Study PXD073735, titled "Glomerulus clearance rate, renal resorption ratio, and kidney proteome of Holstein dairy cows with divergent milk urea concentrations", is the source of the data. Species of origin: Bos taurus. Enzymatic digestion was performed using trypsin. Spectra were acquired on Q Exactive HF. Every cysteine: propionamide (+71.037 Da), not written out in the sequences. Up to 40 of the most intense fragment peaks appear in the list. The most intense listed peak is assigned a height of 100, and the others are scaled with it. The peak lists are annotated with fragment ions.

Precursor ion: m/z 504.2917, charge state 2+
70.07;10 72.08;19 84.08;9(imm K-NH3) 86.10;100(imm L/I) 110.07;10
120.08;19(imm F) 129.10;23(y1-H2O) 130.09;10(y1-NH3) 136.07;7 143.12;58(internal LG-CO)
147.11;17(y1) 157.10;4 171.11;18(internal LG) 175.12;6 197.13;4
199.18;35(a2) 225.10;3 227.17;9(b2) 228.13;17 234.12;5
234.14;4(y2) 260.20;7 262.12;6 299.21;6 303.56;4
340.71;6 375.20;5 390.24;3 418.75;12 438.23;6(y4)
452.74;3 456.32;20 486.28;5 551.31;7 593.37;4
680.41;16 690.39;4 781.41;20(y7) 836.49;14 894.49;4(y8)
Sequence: LLTELGFSK, probability 99%
Modified residues: none
Mass error: -1.0 ppm
Matched intensity: 62%
Cleavages seen: 5 of 8
Protein: ribonucleoside-diphosphate reductase (RRM2B, A0AAA9RXC3)
Position in protein: 293-301